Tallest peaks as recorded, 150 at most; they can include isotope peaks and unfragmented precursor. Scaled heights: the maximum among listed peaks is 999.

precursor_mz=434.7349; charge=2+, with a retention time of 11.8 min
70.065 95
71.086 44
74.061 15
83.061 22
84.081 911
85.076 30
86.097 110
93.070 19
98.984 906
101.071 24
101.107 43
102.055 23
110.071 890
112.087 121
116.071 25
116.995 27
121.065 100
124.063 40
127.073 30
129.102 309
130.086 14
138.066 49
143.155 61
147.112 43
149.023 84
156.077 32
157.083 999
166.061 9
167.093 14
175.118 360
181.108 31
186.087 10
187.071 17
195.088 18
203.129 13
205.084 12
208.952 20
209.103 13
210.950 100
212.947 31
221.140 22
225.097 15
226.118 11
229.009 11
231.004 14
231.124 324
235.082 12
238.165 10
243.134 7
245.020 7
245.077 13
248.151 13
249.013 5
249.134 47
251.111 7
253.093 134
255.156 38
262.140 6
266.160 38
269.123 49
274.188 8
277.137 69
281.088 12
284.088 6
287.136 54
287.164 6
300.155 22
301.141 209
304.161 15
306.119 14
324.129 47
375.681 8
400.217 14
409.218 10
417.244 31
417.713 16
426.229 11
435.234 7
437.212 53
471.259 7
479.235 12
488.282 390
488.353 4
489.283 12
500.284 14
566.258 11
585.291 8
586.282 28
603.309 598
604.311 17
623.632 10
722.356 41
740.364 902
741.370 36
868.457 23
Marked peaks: 84.081 = K-NH3 immonium, 86.097 = L/I immonium, 101.107 = a1, 102.055 = E immonium, 110.071 = H immonium, 112.087 = R-NH3 immonium, 175.118 = y1, 238.165 = a2, 248.151 = b2-H2O, 249.134 = b2-NH3, 266.160 = b2, 287.136 = y2-NH3, 300.155 = int DAL, 304.161 = y2, 324.129 = int HDA, 400.217 = y3-NH3, 417.244 = y3, 437.212 = int HDAL, 471.259 = y4-NH3, 488.282 = y4, 489.283 = y4 isotope, 586.282 = y5-NH3, 603.309 = y5, 604.311 = y5 isotope, 722.356 = y6-H2O, 740.364 = y6, 741.370 = y6 isotope, 868.457 = parent
Possible identities:
* KHDALER (almost certain, 99%)
Chemical formula: C36H61N13O12
Theoretical neutral mass: 867.4563 Da
Precursor error: -1.2 ppm
Bond coverage: 6 of 6
Organism: Schistosoma mansoni
Observed mass: 867.455 Da

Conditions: The sample was sourced from Schistosoma mansoni. The sample: material: male head; time: adult, 45 days after mouse infection; sex: male. Digestion protease: trypsin.